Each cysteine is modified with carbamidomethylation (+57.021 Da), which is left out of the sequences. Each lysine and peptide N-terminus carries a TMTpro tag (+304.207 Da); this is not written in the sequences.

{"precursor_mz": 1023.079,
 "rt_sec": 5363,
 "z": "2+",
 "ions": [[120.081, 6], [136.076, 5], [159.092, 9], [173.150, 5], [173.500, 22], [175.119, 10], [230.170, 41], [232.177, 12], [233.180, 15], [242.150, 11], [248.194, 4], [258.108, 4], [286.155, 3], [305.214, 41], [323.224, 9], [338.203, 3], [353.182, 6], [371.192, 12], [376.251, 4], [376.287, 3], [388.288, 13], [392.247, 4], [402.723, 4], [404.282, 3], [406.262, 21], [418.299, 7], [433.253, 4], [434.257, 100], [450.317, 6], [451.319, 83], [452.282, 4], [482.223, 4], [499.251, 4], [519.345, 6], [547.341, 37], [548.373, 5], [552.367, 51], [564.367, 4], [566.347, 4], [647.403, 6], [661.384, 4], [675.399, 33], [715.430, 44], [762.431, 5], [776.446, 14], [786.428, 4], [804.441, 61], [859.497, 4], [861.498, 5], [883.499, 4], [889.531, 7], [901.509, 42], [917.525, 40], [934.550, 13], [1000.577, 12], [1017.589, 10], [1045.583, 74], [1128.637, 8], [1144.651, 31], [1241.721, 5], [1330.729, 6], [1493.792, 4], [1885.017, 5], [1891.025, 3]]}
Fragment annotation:
451.319,y1 +K
552.367,y2 +T
715.430,y3 +Y
901.509,y4 +W
1000.577,y5 +V
1128.637,y6 +Q
1241.721,y7 +L
434.257,b1 +E
547.341,b2 +I
675.399,b3 +Q
804.441,b4 +E
917.525,b5 +L
1045.583,b6 +Q
1144.651,b7 +V
1330.729,b8 +W
1493.792,b9 +Y
883.499,y4-H2O
786.428,b4-H2O
406.262,a1
519.345,a2
647.403,a3
776.446,a4
889.531,a5
1017.589,a6
242.150,internal IQ
258.108,internal QE
286.155,internal VW
353.182,internal IQE-H2O
371.192,internal IQE
499.251,internal QELQ
136.076,immonium Y
159.092,immonium W
305.214,cleaved tag
Candidate peptides:
- EIQELQVWYTK | almost certain, 99%
Matched intensity: 77%; Bonds covered: 10 of 10; Protein: Galactocerebrosidase (Galc, G3V6H1); Protein positions: 419-429; Protein's organism: Rattus norvegicus; Residues whose order the peaks leave open: none

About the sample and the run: The sample material stems from Rattus norvegicus. Sample details: material: whole brain. The digestion used trypsin. MS/MS on Orbitrap Fusion, fragmentation by HCD.